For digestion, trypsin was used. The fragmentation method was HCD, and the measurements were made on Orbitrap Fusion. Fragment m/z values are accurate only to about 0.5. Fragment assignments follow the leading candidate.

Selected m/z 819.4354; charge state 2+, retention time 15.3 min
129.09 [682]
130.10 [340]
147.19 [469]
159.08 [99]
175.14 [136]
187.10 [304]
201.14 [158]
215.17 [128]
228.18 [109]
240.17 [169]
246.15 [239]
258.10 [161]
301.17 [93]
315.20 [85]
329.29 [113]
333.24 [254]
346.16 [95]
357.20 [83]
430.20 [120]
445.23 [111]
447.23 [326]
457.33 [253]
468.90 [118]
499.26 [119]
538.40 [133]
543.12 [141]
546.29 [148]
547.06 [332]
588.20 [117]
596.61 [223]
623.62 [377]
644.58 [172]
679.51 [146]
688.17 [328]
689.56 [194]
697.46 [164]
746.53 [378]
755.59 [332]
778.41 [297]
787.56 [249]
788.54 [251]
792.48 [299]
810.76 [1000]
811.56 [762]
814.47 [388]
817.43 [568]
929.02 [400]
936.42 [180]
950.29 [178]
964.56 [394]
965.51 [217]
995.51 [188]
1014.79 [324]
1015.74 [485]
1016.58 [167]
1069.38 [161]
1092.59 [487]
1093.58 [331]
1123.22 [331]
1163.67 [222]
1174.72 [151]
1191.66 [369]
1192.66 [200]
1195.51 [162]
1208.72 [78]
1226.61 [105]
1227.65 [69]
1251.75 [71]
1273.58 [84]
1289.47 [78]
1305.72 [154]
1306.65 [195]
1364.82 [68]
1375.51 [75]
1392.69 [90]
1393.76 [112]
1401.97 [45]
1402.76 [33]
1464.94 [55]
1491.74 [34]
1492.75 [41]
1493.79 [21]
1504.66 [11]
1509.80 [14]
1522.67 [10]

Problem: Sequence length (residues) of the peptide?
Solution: It has 16 residues.

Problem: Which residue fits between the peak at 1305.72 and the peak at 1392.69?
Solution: The separation is 86.97, consistent with serine (S) at residue mass 87.03.

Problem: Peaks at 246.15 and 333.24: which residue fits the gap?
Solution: Taking the difference yields 87.09, in agreement with serine (S), residue mass 87.03.

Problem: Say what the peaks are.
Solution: 147.19 (y1) | 246.15 (y2) | 333.24 (y3) | 546.29 (y5) | 1174.72 (y12) | 778.41 (b8) | 964.56 (b10) | 1092.59 (b11) | 547.06 (b11^2+) | 1191.66 (b12) | 1305.72 (b13) | 1392.69 (b14) | 1491.74 (b15) | 746.53 (b15^2+) | 129.09 (y1-18) | 228.18 (y2-18) | 315.20 (y3-18) | 1163.67 (a12) | 1364.82 (a14) | 447.23 (y4 or b4-17) | 810.76 (precursor-18^2+) | 965.51 (b10 iso1) | 1093.58 (b11 iso1) | 1192.66 (b12 iso1)

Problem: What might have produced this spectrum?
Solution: {"GSYRGGSISVQVNSVK": "99%"}

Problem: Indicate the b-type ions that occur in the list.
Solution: b8, b10, b11, b12, b13, b14 and b15.

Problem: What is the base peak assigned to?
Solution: The peak at m/z 810.76 comes from precursor-18^2+, that is, the whole peptide after loss of water.

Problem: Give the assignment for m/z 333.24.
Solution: That's y3 at m/z 333.24, in other words the last 3 residues (SVK), charge 1+.

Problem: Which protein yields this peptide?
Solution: Nucleolar and coiled-body phosphoprotein 1 (Nolc1, E9Q5C9), residues 683 to 698.